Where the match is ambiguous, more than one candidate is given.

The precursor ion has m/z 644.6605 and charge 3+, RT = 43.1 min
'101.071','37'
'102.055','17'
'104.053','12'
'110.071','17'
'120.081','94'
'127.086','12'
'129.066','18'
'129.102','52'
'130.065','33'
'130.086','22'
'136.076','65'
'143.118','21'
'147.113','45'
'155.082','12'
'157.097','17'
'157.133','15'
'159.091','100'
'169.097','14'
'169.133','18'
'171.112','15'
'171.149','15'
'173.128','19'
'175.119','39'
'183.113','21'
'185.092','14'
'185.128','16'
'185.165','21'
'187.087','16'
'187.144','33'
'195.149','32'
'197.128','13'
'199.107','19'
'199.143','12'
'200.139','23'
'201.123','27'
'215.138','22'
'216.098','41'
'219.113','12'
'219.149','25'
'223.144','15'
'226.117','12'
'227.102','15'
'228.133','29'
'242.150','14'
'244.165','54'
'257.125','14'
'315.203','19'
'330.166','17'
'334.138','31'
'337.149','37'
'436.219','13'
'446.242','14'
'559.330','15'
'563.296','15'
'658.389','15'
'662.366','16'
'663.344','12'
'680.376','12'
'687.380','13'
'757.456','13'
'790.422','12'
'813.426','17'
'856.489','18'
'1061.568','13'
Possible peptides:
  QPQVQVWENTYIMAPK (high, 90%)
Mods: none; Formula: C88H134N22O25S
Peak annotations:
- 159.091: Imm-W
- 136.076: Imm-Y
- 244.165: y2
- 129.102: y1-H2O
- 147.113: y1
- 101.071: a1
- 337.149: b3-NH3
- 130.086: y1-NH3
- 315.203: y3
- 102.055: Imm-E
- 662.366: b6-H2O
- 559.330: y5
- 563.296: b5-H2O
- 446.242: y4
- 436.219: b4-NH3
- 226.117: b2
- 663.344: b6-NH3
- 104.053: Imm-M
- 680.376: b6

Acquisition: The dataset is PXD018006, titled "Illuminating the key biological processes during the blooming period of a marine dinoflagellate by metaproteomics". Species of origin: Prorocentrum donghaiense. The sample: material: cells (field phytoplankton); setting: coastal sea, dinoflagellate bloom area; extract: tryptic peptides, high-pH reversed-phase fraction. The sample was digested using trypsin. How were the spectra acquired? On Q Exactive HF, using HCD.